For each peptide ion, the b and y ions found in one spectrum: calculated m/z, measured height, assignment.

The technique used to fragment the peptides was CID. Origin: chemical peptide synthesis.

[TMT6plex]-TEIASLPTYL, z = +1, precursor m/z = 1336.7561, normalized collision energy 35
[460.2605, 180] b2
[493.2657, 10] y4
[573.3445, 210] b3
[644.3817, 330] b4
[731.4137, 590] b5
[844.4977, 1000] b6
[941.5505, 30] b7
[1042.5981, 110] b8
[1205.6615, 220] b9

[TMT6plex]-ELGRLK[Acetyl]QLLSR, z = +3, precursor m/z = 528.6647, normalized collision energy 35
[175.1190, 150] y1
[188.1212, 10] y3^2
[244.6632, 20] y4^2
[262.1510, 110] y2
[343.2133, 230] b4^2
[359.2128, 180] b1
[375.2350, 160] y3
[393.7452, 30] y6^2
[399.7554, 90] b5^2
[450.2873, 40] y7^2
[472.2969, 150] b2
[484.8082, 140] b6^2
[488.3191, 270] y4
[548.8375, 430] b7^2
[556.8486, 80] y9^2
[605.3795, 970] b8^2
[613.3906, 570] y10^2
[616.3777, 340] y5
[661.9215, 460] b9^2
[705.4375, 1000] b10^2
[786.4832, 140] y6
[798.5035, 260] b5
[899.5673, 110] y7
[1096.6676, 10] b7
[1209.7517, 10] b8

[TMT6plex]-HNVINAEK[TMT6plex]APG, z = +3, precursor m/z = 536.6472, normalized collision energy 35
[173.0921, 80] y2
[241.1397, 10] b2^2
[244.1292, 20] y3
[290.6739, 50] b3^2
[347.2159, 60] b4^2
[401.2370, 20] y6^2
[404.2374, 100] b5^2
[439.7559, 90] b6^2
[458.2585, 40] y7^2
[481.2720, 20] b2
[504.2772, 110] b7^2
[514.8005, 60] y8^2
[580.3405, 50] b3
[601.3871, 40] y4
[682.9062, 110] b8^2
[693.4245, 40] b4
[718.4247, 1000] b9^2
[730.4297, 30] y5
[801.4668, 20] y6
[807.4675, 10] b5
[915.5097, 40] y7

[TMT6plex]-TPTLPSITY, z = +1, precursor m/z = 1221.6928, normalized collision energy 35
[529.3184, 260] b3
[580.2977, 220] y5
[642.4024, 1000] b4
[693.3818, 60] y6
[739.4551, 30] b5
[826.4872, 280] b6
[891.4822, 450] y8
[939.5712, 610] b7
[1040.6189, 520] b8

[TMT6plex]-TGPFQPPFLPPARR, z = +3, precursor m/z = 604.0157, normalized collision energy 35
[175.1190, 50] y1
[250.1586, 20] y4^2
[298.6850, 120] y5^2
[331.2201, 50] y2
[355.2270, 40] y6^2
[388.2393, 170] b2
[428.7612, 50] y7^2
[485.2921, 30] b3
[499.3099, 90] y4
[525.8140, 610] y9^2
[589.8433, 230] y10^2
[596.3627, 270] y5
[632.3605, 180] b4
[663.3775, 50] y11^2
[709.4468, 40] y6
[711.9039, 240] y12^2
[740.4146, 70] y13^2
[760.4191, 1000] b5
[818.4641, 360] b13^2
[856.5152, 30] y7
[857.4719, 20] b6
[953.5679, 80] y8
[954.5247, 30] b7
[1050.6207, 80] y9
[1101.5930, 60] b8
[1214.6771, 60] b9

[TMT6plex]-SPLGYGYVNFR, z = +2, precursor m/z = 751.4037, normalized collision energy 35
[317.2022, 330] b1
[322.1874, 20] y2
[436.2303, 30] y3
[527.3391, 120] b3
[535.2987, 40] y4
[584.3605, 160] b4
[593.3062, 40] y10^2
[698.3621, 40] y5
[755.3835, 60] y6
[804.4453, 180] b6
[918.4468, 100] y7
[967.5087, 240] b7
[975.4683, 270] y8
[1066.5770, 160] b8
[1088.5524, 60] y9
[1180.6200, 110] b9
[1185.6051, 1000] y10
[1327.6884, 70] b10